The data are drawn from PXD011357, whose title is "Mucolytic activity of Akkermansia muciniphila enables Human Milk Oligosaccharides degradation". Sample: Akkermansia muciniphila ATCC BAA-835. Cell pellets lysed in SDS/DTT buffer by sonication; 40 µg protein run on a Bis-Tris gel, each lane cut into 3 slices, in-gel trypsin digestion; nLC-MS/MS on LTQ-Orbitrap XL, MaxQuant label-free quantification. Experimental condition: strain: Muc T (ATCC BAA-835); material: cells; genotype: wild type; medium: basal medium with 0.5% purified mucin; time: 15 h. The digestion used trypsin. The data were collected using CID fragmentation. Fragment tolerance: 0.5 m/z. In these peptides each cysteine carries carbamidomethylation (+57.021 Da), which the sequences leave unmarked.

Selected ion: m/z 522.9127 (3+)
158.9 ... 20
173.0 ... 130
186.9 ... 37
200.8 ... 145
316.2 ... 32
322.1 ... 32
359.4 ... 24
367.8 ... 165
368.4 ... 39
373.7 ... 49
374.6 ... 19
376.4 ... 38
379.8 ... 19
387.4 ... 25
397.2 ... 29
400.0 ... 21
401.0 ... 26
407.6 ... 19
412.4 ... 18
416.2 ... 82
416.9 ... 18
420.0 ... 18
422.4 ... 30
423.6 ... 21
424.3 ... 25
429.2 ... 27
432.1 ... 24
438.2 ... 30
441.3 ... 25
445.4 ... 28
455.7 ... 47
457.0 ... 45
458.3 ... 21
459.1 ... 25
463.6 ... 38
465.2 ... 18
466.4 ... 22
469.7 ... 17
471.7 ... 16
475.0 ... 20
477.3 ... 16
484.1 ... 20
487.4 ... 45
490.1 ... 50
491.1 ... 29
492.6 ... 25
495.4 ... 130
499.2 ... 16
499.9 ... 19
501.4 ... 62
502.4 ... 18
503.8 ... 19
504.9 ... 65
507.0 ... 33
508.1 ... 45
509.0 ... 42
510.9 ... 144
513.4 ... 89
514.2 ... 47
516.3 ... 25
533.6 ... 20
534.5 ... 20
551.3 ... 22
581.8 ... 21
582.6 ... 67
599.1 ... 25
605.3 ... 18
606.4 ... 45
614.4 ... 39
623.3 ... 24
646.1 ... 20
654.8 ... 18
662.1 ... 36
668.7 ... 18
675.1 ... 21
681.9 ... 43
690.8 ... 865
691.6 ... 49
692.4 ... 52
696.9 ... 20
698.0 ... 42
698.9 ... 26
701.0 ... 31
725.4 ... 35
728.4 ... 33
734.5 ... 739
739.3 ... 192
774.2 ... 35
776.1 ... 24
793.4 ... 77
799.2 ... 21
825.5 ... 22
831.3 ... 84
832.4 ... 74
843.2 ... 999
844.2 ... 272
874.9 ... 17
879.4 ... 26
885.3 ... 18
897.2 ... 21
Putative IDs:
* VSGCDRVTSAETER 99%
Mods: only the fixed ones
Theoretical neutral mass: 1565.7104 Da
Mass error: +3.8 ppm
Intensity explained: 26%
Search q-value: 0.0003
Source protein: Multifunctional fusion protein (murB, B2UPW2)
Observed mass: 1565.716 Da
Residues the ladder does not order: G3-V7, S9-R14
What each peak is: 690.8 is y12²⁺, 734.5 is y13²⁺, 793.4 is y7, 692.4 is y6